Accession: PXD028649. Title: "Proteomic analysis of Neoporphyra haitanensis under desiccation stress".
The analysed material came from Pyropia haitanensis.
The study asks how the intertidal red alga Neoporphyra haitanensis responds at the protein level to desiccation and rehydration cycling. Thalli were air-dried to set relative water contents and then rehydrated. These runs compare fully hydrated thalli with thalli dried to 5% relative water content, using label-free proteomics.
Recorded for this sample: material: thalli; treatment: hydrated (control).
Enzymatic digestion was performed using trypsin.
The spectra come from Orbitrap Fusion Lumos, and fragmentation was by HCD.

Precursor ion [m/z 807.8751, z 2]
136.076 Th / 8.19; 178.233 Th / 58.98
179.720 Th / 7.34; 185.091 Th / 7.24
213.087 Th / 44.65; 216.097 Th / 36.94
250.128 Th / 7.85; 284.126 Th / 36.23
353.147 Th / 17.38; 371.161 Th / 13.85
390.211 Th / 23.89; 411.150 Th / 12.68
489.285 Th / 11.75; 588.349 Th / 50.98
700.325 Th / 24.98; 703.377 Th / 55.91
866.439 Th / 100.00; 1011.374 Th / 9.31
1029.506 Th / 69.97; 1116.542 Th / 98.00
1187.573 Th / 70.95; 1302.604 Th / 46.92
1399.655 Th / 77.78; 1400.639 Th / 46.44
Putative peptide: TNPDASYYDVVSGAR
Match confidence: confident
Next best: none
Modified residues: none
Calculated monoisotopic mass: 1613.7322 Da
Backbone bonds with an ion: 10 of 14
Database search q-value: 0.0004
Neutral mass: 1613.736 Da
Annotated peaks: 136.076: Imm-Y; 213.087: internal-PD; 216.097: b2; 284.126: internal-PDA; 390.211: y4; 411.150: b4-NH3; 489.285: y5; 588.349: y6; 700.325: y13 2+; 703.377: y7; 866.439: y8; 1029.506: y9; 1116.542: y10; 1187.573: y11; 1302.604: y12; 1399.655: y13